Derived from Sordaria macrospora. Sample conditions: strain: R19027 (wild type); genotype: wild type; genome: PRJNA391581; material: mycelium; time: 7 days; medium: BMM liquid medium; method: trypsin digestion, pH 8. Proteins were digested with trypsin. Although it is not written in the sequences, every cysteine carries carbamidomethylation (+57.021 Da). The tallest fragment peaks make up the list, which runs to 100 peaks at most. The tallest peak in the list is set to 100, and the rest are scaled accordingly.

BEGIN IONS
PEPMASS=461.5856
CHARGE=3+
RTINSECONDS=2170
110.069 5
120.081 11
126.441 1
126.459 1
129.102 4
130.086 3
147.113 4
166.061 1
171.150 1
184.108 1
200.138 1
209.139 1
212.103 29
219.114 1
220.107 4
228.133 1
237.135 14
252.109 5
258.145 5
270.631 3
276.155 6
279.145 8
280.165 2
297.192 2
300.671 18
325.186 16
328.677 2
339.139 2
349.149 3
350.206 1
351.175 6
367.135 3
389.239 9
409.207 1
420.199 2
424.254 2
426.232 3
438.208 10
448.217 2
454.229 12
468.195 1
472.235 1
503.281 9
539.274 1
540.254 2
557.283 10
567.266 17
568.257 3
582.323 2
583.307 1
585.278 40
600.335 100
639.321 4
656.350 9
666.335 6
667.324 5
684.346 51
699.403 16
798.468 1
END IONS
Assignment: VHNSFVVPNIEK
Confidence: 0.99
Calculated monoisotopic mass: 1381.7354 Da
Backbone bonds with an ion: 10 of 11
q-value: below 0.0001
Source protein: Glutathione S-transferase (SMACR_02072, A0A8S8ZVH0)
Protein positions: 162-173
Residues the ladder does not order: V1-H2
Peak labels: 120.081 = immonium F, 129.102 = y1-H2O, 130.086 = y1-NH3, 147.113 = y1, 184.108 = PN-CO internal, 200.138 = NI-CO internal, 209.139 = a2, 212.103 = PN internal, 228.133 = NI internal, 237.135 = b2, 252.109 = HN internal, 258.145 = y2-H2O, 276.155 = y2, 300.671 = y5++, 325.186 = PNI internal, 339.139 = HNS internal, 349.149 = NSF internal, 350.206 = y6++, 351.175 = b3, 389.239 = y3, 420.199 = b4-H2O, 424.254 = VPNI internal, 438.208 = b4, 448.217 = NSFV internal, 454.229 = PNIE internal, 503.281 = y4, 557.283 = a5, 567.266 = b5-H2O, 582.323 = y5-H2O, 583.307 = y5-NH3, 585.278 = b5, 600.335 = y5, 656.350 = a6, 666.335 = b6-H2O, 667.324 = b6-NH3, 684.346 = b6, 699.403 = y6, 798.468 = y7